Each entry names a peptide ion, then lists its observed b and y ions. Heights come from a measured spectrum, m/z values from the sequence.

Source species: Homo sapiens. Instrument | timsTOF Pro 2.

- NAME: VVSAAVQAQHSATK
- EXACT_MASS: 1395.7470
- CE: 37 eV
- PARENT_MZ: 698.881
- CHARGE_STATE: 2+
199.144 : 44 "b2"
286.176 : 57 "b3"
319.198 : 53 "y3"
357.213 : 11 "b4"
406.230 : 79 "y4"
428.250 : 45 "b5"
527.319 : 39 "b6"
543.289 : 100 "y5"
655.377 : 24 "b7"
671.347 : 25 "y6"
726.414 : 39 "b8"
742.384 : 85 "y7"
854.473 : 12 "b9"
870.443 : 78 "y8"
969.511 : 90 "y9"
1040.548 : 40 "y10"
1078.564 : 21 "b11"
1111.585 : 43 "y11"
1198.617 : 23 "y12"

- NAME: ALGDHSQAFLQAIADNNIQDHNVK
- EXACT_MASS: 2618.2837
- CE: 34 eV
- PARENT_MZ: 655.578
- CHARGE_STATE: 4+
242.150 : 33 "b3"
246.181 : 34 "y2"
355.167 : 56 "b7++"
357.177 : 45 "b4"
360.224 : 65 "y3"
390.685 : 26 "b8++"
464.220 : 79 "b9++"
484.251 : 55 "y8++"
494.236 : 29 "b5"
497.283 : 98 "y4"
541.273 : 38 "y9++"
581.268 : 75 "b6"
584.791 : 68 "b11++"
598.786 : 73 "y10++"
612.310 : 36 "y5"
620.309 : 78 "b12++"
634.305 : 53 "y11++"
690.847 : 80 "y12++"
709.326 : 75 "b7"
726.365 : 65 "y13++"
740.369 : 93 "y6"
769.884 : 53 "b15++"
780.363 : 87 "b8"
790.395 : 27 "y14++"
846.937 : 14 "y15++"
853.453 : 15 "y7"
927.432 : 100 "b9"
967.496 : 29 "y8"
1040.516 : 28 "b10"
1267.603 : 13 "y11"

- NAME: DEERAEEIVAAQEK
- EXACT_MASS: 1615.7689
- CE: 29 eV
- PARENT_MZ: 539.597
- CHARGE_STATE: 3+
245.077 : 24 "b2"
276.155 : 20 "y2"
323.182 : 45 "y6++"
365.654 : 69 "b6++"
404.214 : 18 "y3"
475.251 : 49 "y4"
530.221 : 20 "b4"
546.288 : 100 "y5"
601.258 : 14 "b5"
607.288 : 25 "b11++"
645.357 : 29 "y6"
686.857 : 22 "y12++"
730.300 : 28 "b6"
758.441 : 35 "y7"
859.343 : 29 "b7"
887.483 : 6 "y8"
972.427 : 36 "b8"
1071.495 : 44 "b9"

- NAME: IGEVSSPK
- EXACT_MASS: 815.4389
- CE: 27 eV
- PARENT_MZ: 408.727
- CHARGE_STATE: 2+
244.166 : 40 "y2"
300.155 : 26 "b3"
331.198 : 25 "y3"
418.230 : 39 "y4"
486.256 : 20 "b5"
517.298 : 37 "y5"
646.341 : 38 "y6"
703.362 : 100 "y7"

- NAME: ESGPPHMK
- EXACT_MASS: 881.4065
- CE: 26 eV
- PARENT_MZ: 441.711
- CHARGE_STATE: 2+
278.153 : 45 "y2"
415.212 : 34 "y3"
512.265 : 100 "y4"
605.268 : 9 "b6"
609.318 : 21 "y5"
666.339 : 54 "y6"
736.308 : 11 "b7"
753.371 : 25 "y7"

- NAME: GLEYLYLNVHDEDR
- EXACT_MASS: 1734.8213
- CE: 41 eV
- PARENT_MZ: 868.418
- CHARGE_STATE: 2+
300.155 : 63 "b3"
419.188 : 46 "y3"
463.219 : 60 "b4"
534.215 : 100 "y4"
576.303 : 27 "b5"
671.274 : 39 "y5"
739.366 : 12 "b6"
770.343 : 20 "y6"
884.386 : 41 "y7"
966.493 : 30 "b8"
997.470 : 29 "y8"
1065.562 : 32 "b9"
1160.533 : 66 "y9"
1202.620 : 26 "b10"
1273.617 : 13 "y10"

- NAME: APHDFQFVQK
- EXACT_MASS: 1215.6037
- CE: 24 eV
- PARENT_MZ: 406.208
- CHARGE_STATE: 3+
211.095 : 45 "b4++"
275.171 : 61 "y2"
306.156 : 40 "b3"
374.240 : 50 "y3"
421.183 : 100 "b4"
521.308 : 36 "y4"
524.764 : 12 "y8++"
568.251 : 46 "b5"
573.291 : 32 "y9++"
649.367 : 27 "y5"
696.310 : 34 "b6"

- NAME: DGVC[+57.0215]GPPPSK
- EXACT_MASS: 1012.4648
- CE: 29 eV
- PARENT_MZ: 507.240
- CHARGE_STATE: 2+
234.145 : 43 "y2"
272.124 : 31 "b3"
331.198 : 40 "y3"
428.250 : 53 "y4"
489.176 : 24 "b5"
525.303 : 100 "y5"
582.325 : 82 "y6"
586.229 : 16 "b6"
683.282 : 56 "b7"
742.355 : 80 "y7"
841.424 : 15 "y8"

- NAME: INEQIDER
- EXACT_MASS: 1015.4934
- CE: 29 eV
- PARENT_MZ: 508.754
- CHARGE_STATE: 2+
228.134 : 30 "b2"
304.162 : 69 "y2"
357.177 : 24 "b3"
419.188 : 90 "y3"
485.235 : 10 "b4"
532.273 : 68 "y4"
598.320 : 5 "b5"
660.331 : 35 "y5"
789.374 : 100 "y6"
903.417 : 91 "y7"

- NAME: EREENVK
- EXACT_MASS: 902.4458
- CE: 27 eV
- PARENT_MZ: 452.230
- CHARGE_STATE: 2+
246.181 : 27 "y2"
286.151 : 59 "b2"
360.224 : 25 "y3"
415.194 : 24 "b3"
489.267 : 6 "y4"
544.236 : 42 "b4"
618.309 : 24 "y5"
658.279 : 100 "b5"
757.348 : 80 "b6"

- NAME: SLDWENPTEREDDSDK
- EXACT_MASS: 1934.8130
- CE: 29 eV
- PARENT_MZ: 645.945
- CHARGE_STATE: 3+
316.150 : 55 "b3"
349.172 : 20 "y3"
464.199 : 14 "y4"
502.230 : 20 "b4"
596.260 : 29 "y10++"
631.272 : 10 "b5"
653.281 : 35 "y11++"
708.268 : 15 "y6"
717.803 : 41 "y12++"
810.842 : 38 "y13++"
864.369 : 17 "y7"
868.356 : 100 "y14++"
993.412 : 8 "y8"
1094.460 : 10 "y9"
1191.512 : 11 "y10"

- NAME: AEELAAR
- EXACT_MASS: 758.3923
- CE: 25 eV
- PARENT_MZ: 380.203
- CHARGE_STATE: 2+
201.087 : 17 "b2"
246.156 : 30 "y2"
317.193 : 35 "y3"
330.130 : 6 "b3"
430.277 : 48 "y4"
443.214 : 4 "b4"
559.320 : 100 "y5"
688.362 : 14 "y6"

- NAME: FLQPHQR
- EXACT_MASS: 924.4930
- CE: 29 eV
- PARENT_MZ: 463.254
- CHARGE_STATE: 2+
261.160 : 13 "b2"
389.218 : 9 "b3"
440.236 : 26 "y3"
537.289 : 100 "y4"
665.348 : 31 "y5"
778.432 : 13 "y6"